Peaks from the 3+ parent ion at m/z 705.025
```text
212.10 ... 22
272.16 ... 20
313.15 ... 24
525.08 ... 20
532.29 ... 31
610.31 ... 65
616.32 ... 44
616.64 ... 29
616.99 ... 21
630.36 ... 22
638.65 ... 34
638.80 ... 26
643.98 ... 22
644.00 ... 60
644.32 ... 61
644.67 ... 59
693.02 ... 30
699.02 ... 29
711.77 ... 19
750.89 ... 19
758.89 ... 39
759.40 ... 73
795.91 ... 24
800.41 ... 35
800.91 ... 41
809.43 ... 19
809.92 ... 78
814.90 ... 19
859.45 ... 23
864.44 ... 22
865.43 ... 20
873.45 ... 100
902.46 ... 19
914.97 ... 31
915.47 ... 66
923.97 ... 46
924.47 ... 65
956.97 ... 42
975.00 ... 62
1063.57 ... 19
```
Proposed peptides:
* TVATTRPTPHPTGAQTQTTF: 0.90
Matched intensity: 38%
Bond coverage: 7 of 19
Protein's organism: Homo sapiens
Neutral mass: 2112.053 Da
Cleavage: one end was not made by the enzyme
Annotation: 956.97 -> y18++, 272.16 -> b3 +TVA, 630.36 -> b6 +TTR, 758.89 -> b15++, 809.43 -> b16++ +T, 873.45 -> b17++ +Q, 923.97 -> b18++ +T, 800.41 -> b16-H2O++, 800.91 -> b16-NH3++, 864.44 -> b17-H2O++, 914.97 -> b18-H2O++, 915.47 -> b18-NH3++, 699.02 -> prec-H2O+++, 924.47 -> b18++ 13C

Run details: The sample material stems from Homo sapiens. Recorded for this sample: material: esophagogastric junction tissue. Proteins were proteolysed with trypsin. Measured on autoflex.